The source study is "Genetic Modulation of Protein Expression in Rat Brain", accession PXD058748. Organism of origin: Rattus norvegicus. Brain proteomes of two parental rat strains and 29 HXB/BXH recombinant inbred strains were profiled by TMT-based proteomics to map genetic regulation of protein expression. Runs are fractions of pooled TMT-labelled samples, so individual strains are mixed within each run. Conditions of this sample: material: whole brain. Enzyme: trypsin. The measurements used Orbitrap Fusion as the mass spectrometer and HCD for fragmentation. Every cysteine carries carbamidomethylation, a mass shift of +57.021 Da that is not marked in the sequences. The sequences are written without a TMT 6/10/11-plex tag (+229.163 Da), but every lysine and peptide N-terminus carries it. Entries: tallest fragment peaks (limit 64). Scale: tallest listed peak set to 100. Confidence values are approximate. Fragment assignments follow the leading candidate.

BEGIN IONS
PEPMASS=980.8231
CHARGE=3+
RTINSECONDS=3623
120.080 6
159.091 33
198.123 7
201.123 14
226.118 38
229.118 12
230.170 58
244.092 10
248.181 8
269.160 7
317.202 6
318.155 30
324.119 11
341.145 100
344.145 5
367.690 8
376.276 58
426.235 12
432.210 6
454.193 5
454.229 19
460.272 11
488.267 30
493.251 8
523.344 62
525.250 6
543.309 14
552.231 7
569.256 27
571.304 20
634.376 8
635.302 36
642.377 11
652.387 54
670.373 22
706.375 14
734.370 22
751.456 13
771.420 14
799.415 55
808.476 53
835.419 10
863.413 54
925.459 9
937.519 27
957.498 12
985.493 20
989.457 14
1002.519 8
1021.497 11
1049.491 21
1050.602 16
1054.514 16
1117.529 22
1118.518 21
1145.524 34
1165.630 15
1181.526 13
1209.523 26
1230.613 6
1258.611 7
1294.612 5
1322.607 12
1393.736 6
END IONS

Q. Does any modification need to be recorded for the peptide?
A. Yes, it has oxidation on M4.

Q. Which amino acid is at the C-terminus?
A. K = lysine.

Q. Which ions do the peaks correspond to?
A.
376.276 y1 +K
523.344 y2 +F
652.387 y3 +E
751.456 y4 +V
808.476 y5 +G
937.519 y6 +E
1050.602 y7 +L
1165.630 y8 +D
1393.736 y10 +DI
317.202 b1 +S
488.267 b3 +GN
635.302 b4 +M[Oxidation]
734.370 b5 +V
863.413 b6 +E
1049.491 b7 +W
1209.523 b8 +C
1322.607 b9 +L
634.376 y3-H2O
571.304 b4-CH4SO
670.373 b5-CH4SO
799.415 b6-CH4SO
985.493 b7-CH4SO
1145.524 b8-CH4SO
1258.611 b9-CH4SO
460.272 a3
706.375 a5
835.419 a6
1021.497 a7
1181.526 a8
1294.612 a9
198.123 int(PQ-CO)
201.123 int(VE-CO)
226.118 int(PQ)
229.118 int(VE)
244.092 int(QD)
341.145 int(PQD)
344.145 int(DID)
454.229 int(LPQD)
569.256 int(PQDID)
120.080 F immonium
159.091 W immonium
230.170 intact tag

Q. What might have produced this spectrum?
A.
1) SGNM[Oxidation]VEWCLPQDIDLEGVEFK: 99%

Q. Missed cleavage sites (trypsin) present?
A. Missed cleavages: none.

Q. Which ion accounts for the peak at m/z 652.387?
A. mz=652.387; ion=y3; description=the last 3 residues (EFK), charge 1+

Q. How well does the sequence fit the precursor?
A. Compared with the calculated m/z (980.8223), the error amounts to +0.8 ppm.